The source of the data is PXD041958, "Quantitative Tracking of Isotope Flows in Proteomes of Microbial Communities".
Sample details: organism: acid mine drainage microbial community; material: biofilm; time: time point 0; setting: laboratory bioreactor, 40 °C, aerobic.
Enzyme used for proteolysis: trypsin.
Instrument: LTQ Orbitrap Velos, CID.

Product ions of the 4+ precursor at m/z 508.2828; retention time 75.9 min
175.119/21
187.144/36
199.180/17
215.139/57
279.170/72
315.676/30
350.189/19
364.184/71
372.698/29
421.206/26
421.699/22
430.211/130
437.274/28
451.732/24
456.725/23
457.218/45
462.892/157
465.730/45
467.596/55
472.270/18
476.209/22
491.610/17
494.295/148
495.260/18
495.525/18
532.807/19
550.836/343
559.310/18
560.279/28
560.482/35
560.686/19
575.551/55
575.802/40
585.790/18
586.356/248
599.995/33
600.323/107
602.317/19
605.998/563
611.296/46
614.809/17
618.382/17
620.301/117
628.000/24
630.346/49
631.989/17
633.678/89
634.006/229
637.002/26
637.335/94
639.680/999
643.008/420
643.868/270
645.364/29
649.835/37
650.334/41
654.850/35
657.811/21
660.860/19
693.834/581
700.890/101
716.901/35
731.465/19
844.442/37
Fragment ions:
ion	m/z
y5	618.38
y6	731.47
y8^2	437.27
y9^2	494.30
y10^2	550.84
y11^2	586.36
y12^2	643.87
y13^2	700.89
y13^3	467.60
y16^2	844.44
y17^3	606.00
y18^3	639.68
b2	215.14
b5	559.31
b6	630.35
b6^2	315.68
b7^2	372.70
b8^2	430.21
b9^2	465.73
b12^2	614.81
b13^2	650.33
b7-NH3^2	364.18
b8-H2O^2	421.21
b8-NH3^2	421.70
b9-H2O^2	456.73
b9-NH3^2	457.22
a2	187.14
Suggested sequence: ITKSQ[Deamidated]ANDALNAALETIKK, probability 95%
Mods: deamidation on Q5; Monoisotopic mass: 2029.1055 Da; Bond coverage: 13 of 18; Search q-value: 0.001